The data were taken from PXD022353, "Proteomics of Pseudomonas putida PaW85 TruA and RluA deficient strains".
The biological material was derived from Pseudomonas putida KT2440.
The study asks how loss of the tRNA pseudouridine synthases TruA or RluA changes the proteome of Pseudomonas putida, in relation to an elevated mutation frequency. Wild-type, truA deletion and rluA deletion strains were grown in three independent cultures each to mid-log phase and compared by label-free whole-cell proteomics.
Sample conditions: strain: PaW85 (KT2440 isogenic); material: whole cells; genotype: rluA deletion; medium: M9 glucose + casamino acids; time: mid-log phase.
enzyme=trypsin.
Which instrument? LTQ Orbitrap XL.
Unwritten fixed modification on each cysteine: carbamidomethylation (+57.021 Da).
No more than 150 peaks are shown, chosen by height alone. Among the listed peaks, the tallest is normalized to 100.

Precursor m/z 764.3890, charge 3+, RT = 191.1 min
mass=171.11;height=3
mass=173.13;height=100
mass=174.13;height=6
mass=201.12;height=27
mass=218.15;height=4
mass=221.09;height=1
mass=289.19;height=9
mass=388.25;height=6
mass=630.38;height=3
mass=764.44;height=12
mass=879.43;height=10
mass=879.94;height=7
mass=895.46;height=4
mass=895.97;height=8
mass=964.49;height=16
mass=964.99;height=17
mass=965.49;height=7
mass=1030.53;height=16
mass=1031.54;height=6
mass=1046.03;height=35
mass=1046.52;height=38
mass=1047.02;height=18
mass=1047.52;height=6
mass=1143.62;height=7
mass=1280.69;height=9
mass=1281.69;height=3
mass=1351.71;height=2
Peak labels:
mz,ion
218.15,y2
289.19,y3
388.25,y4
630.38,y6
1030.53,y10
1143.62,y11
1280.69,y12
1351.71,y13
879.43,y16 2+
964.49,y18 2+
1046.03,y19 2+
201.12,b2
173.13,a2
171.11,int. GL
221.09,int. YG
174.13,a2 isotope
879.94,y16 2+ isotope
964.99,y18 2+ isotope
965.49,y18 2+ 2nd isotope
1031.54,y10 isotope
1046.52,y19 2+ isotope
1047.02,y19 2+ 2nd isotope
1047.52,y19 2+ 3rd isotope
1281.69,y12 isotope
Ranked matches:
- TVYGLNEYAHLGDLDLEVAAK (0.99)
Mods: none | Chemical formula: C103H159N25O34 | Monoisotopic mass: 2290.1481 Da | Precursor mass error: -1.3 ppm | Share of listed intensity explained: 94% | Bond coverage: 11 of 20 | Source protein: Retropepsin-like aspartic endopeptidase domain-containing protein (PP_2332, Q88KF8) | Position in protein: 25-45 | Residues whose order the peaks leave open: T1-V2, G4-L5, N6-Y8, G12-D15, L16-E17, A20-K21